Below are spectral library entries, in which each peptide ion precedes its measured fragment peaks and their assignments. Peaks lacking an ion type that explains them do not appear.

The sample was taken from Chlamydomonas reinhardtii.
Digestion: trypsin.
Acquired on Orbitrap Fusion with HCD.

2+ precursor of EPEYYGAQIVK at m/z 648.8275
102.055=7 "a1"
129.102=7 "y1-H2O"
130.086=12 "y1-NH3"
136.076=31 "imm. Y"
147.113=23 "y1"
199.108=9 "a2"
209.092=16 "b2-H2O"
227.102=9 "b2"
246.181=6 "y2"
338.134=56 "b3-H2O"
359.265=7 "y3"
370.208=6 "int. GAQI"
487.322=6 "y4"
501.197=28 "b4-H2O"
558.359=7 "y5"
615.382=100 "y6"
778.445=61 "y7"
941.508=20 "y8"
1070.549=13 "y9"
Probability correct: 0.99

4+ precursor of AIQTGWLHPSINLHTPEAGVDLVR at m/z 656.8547
110.071=24 "imm. H"
157.134=100 "a2"
159.092=7 "imm. W"
175.119=10 "y1"
185.092=7 "int. PS"
185.128=24 "b2"
230.113=5 "int. QT"
251.150=6 "int. LH"
313.187=7 "b3"
387.271=13 "y3"
412.218=7 "int. PSIN"
478.264=18 "y9^2"
502.298=7 "y4"
718.721=6 "y19^3"
729.425=15 "y7"
737.726=17 "y20^3"
771.410=21 "y21^3"
802.421=20 "y15-NH3^2"
814.097=30 "y22^3"
850.461=13 "y16-H2O^2"
858.467=7 "y8"
859.464=38 "y16^2"
918.989=8 "y17-H2O^2"
927.991=8 "y17^2"
955.521=91 "y9"
1056.566=17 "y10"
1193.625=7 "y11"
Probability correct: 0.99

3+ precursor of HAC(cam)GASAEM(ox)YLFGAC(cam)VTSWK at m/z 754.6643
110.071=11 "imm. H"
120.081=28 "imm. F"
129.102=11 "y1-H2O"
136.076=84 "imm. Y"
147.113=16 "y1"
209.103=10 "b2"
277.085=20 "int. EM(ox)"
319.129=12 "b7-H2O^2"
348.122=19 "int. AEM(ox)"
392.655=13 "b8^2"
420.223=25 "y3"
457.168=19 "b9-H2O^2"
466.172=66 "b9^2"
497.192=16 "b5"
521.271=35 "y4"
547.705=37 "b10^2"
584.224=15 "b6"
604.246=11 "b11^2"
655.261=27 "b7"
677.781=18 "b12^2"
733.330=12 "prec-CH4SO^3"
780.369=28 "y6"
784.304=36 "b8"
851.409=15 "y7"
908.429=100 "y8"
931.337=68 "b9"
1055.497=90 "y9"
1094.400=45 "b10"
1168.582=17 "y10"
1207.489=11 "b11"
Probability correct: 0.99

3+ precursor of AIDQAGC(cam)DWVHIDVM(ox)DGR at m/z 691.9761
157.133=100 "a2"
175.119=4 "y1"
185.128=19 "b2"
200.103=4 "int. QA"
229.118=5 "int. ID"
232.140=36 "y2"
244.092=20 "int. DQ"
251.150=4 "int. HI"
300.155=12 "b3"
315.130=11 "int. DQA"
333.086=6 "int. GC(cam)D"
347.167=4 "y3"
404.123=4 "int. AGC(cam)D"
428.214=4 "b4"
447.724=4 "y8-CH4SO^2"
479.724=12 "y8^2"
494.202=4 "y4"
499.251=8 "b5"
519.165=4 "int. GC(cam)DW"
529.272=4 "y5-CH4SO"
593.271=10 "y5"
622.297=7 "y10^2"
644.300=12 "y6-CH4SO"
679.811=4 "y11^2"
708.297=21 "y6"
756.337=13 "y13-CH4SO^2"
757.384=9 "y7-CH4SO"
759.828=9 "y12^2"
788.337=50 "y13^2"
788.838=54 "y13^2 M+1"
791.858=10 "y14-CH4SO^2"
792.356=11 "y14-CH4SO^2 M+1"
821.381=13 "y7"
823.856=37 "y14^2"
879.375=9 "y15-NH3^2"
879.873=13 "y15-NH3^2 M+1"
887.883=6 "y15^2"
888.386=8 "y15^2 M+1"
894.442=20 "y8-CH4SO"
913.399=11 "y16-CH4SO^2"
913.900=14 "y16-CH4SO^2 M+1"
936.890=4 "y16-NH3^2"
945.399=48 "y16^2"
958.440=27 "y8"
993.511=6 "y9-CH4SO"
1057.508=8 "y9"
Probability correct: 0.99

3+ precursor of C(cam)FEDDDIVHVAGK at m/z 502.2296
110.071=18 "imm. H"
120.081=38 "imm. F"
129.102=20 "y1-H2O"
130.086=10 "y1-NH3"
133.043=30 "a1"
147.113=13 "y1"
186.124=5 "y2-H2O"
204.134=21 "y2"
209.139=14 "int. VH-CO"
231.061=5 "int. DD"
237.134=29 "int. VH"
249.123=10 "int. FE-CO"
256.153=21 "y5^2"
275.171=35 "y3"
277.118=8 "int. FE"
280.111=100 "a2"
305.687=13 "y6^2"
308.106=19 "b2"
308.171=6 "int. HVA"
336.202=8 "int. VHV"
346.088=8 "int. DDD"
362.229=7 "y7^2"
365.193=5 "int. HVAG"
374.239=26 "y4"
407.240=6 "int. VHVA"
419.742=11 "y8^2"
475.131=9 "int. EDDD"
477.256=11 "y9^2"
496.226=14 "prec-H2O^3"
511.299=52 "y5"
534.770=24 "y10^2"
557.219=6 "b9-H2O^2"
590.285=43 "y11-H2O^2"
599.291=30 "y11^2"
610.366=42 "y6"
672.825=14 "y12^2"
723.452=11 "y7"
764.218=9 "b6-H2O"
782.230=14 "b6"
895.312=5 "b7"
953.505=6 "y9"
1068.532=9 "y10"
Probability correct: 0.99